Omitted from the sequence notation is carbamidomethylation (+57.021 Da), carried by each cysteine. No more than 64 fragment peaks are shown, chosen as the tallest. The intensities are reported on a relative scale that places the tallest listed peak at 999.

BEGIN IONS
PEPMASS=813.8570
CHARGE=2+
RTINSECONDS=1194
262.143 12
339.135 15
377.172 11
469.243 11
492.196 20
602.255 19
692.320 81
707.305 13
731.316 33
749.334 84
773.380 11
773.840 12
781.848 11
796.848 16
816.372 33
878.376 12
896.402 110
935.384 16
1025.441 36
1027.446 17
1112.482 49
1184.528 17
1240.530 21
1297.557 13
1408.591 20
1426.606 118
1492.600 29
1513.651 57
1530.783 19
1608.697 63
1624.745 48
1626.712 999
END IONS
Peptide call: LSEGGASEFGTVDDSR
How sure: 99%
Runners-up: none found
Mods: none | Precursor mass error: -10.7 ppm | Matched intensity: 83% | Backbone bonds with an ion: 11 of 15 | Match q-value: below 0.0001 | Source protein: FAD dependent oxidoreductase domain-containing protein (PDIGIT_LOCUS5620, A0A9W4UC22) | Observed mass: 1625.699 Da | Stretches of unproven order: G5-A6, T11-V12, D14-R16
Labelled peaks: y3 (377.172), y4 (492.196), y6 (692.320), y7 (749.334), y8 (896.402), y9 (1025.441), y10 (1112.482), y12 (1240.530), y13 (1297.557), y14 (1426.606), y15 (1513.651), b8 (731.316), b9 (878.376), b10 (935.384), y14-H2O (1408.591), precursor (1626.712)

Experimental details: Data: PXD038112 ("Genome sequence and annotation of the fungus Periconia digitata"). The sample analysed here came from Periconia digitata. Recorded for this sample: strain: Y3 (CNCM I-4278); material: mycelium. Protein cleavage by trypsin. Run on timsTOF Pro.